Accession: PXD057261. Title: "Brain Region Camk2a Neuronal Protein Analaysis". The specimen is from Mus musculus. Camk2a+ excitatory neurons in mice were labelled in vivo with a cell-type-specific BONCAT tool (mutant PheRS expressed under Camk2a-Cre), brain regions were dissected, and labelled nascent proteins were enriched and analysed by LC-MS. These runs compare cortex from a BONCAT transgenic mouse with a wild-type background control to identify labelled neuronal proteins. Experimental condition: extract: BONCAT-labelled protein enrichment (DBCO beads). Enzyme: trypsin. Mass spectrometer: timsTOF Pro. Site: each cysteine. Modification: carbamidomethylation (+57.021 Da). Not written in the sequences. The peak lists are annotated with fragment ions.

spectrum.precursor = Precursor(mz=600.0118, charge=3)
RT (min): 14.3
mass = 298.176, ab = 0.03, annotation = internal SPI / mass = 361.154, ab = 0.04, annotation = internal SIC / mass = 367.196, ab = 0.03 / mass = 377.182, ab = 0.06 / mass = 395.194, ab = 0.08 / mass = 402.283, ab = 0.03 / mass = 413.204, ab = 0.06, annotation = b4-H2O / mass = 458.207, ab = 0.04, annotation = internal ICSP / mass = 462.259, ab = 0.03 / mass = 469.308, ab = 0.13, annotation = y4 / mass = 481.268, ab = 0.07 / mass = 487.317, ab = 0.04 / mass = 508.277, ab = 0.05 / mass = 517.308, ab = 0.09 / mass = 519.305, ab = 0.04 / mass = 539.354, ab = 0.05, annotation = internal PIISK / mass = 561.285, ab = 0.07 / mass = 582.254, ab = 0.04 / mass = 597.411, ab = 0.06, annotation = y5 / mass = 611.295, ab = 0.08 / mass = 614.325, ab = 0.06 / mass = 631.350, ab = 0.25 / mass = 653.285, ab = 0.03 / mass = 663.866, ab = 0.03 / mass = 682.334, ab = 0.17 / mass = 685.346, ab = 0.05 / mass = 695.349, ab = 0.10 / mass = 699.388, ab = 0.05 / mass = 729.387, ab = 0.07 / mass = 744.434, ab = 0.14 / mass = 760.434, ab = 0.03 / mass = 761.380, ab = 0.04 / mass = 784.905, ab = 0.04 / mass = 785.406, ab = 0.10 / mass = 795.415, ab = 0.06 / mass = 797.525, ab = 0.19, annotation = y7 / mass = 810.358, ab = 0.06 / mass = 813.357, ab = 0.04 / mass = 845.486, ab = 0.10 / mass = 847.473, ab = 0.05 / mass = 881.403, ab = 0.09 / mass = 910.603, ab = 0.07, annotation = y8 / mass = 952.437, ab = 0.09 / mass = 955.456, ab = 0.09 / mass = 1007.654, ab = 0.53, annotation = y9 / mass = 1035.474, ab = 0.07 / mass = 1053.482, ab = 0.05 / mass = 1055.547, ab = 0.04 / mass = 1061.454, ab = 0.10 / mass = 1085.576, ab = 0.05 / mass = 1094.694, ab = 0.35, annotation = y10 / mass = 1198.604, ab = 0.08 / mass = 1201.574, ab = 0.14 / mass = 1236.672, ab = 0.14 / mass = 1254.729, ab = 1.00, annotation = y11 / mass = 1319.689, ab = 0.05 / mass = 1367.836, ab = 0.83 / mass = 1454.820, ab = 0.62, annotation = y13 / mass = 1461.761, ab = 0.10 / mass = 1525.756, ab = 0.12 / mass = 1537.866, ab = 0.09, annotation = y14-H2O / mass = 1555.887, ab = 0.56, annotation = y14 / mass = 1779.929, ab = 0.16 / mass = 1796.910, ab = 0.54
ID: ELTSICSPIISKPKPK (almost certain)
Theoretical neutral mass: 1797.0070 Da; Precursor mass error: +3.6 ppm; Share of listed intensity explained: 44%; Cleavages seen: 9 of 15; Observed mass: 1797.014 Da